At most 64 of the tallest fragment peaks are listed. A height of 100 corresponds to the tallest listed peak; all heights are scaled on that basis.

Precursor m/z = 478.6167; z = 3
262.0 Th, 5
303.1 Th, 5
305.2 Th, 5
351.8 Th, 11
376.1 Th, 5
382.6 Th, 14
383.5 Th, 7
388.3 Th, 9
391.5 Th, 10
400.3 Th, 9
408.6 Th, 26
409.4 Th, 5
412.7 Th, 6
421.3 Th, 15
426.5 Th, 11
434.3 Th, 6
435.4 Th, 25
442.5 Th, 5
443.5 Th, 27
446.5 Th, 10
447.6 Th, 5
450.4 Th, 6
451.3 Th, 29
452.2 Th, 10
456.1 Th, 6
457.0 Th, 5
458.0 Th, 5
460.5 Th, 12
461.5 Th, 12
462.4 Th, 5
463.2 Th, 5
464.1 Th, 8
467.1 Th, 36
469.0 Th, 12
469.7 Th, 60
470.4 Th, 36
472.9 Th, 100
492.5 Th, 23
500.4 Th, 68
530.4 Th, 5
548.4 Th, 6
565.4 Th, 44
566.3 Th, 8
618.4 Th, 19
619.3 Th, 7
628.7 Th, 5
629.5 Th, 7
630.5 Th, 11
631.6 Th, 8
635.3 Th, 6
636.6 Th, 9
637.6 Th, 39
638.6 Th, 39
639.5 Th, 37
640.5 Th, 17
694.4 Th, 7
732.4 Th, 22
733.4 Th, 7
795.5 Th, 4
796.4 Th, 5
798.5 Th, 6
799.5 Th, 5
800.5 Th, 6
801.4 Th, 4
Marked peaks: 451.3 -> y1 | 565.4 -> y2 | 351.8 -> y3++ | 408.6 -> y4++ | 376.1 -> b1 | 618.4 -> b3 | 732.4 -> b4 | 435.4 -> b5++ | 492.5 -> b6++ | 472.9 -> parent-H2O+++ | 452.2 -> y1 iso1 | 566.3 -> y2 iso1 | 619.3 -> b3 iso1 | 733.4 -> b4 iso1
ID: (tmtpro)-AIENHNK(tmtpro) (99%)
PTMs: a TMTpro tag on the N-terminus and a TMTpro tag on K7; Calculated mass: 1432.8284 Da; Error: -0.1 ppm; Protein: E3 SUMO-protein ligase NSE2 (NSMCE2, Q96MF7); Protein positions: 234-240; Protein's organism: Homo sapiens; Order not shown by the fragments: I2-E3

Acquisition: The material is from Homo sapiens. Experimental condition: strain: HEK293; material: streptavidin pulldown of cell lysate; extract: biotinylated proteins (BASU proximity labelling, streptavidin enrichment); mixed conditions: ZIKV sfRNA-BoxB or control RNA motif, Zika virus or mock infection. Peptides were produced with trypsin as the protease. Tandem mass spectra were obtained on Q Exactive HF by means of CID fragmentation. Expect fragment mass errors of up to 0.5 m/z.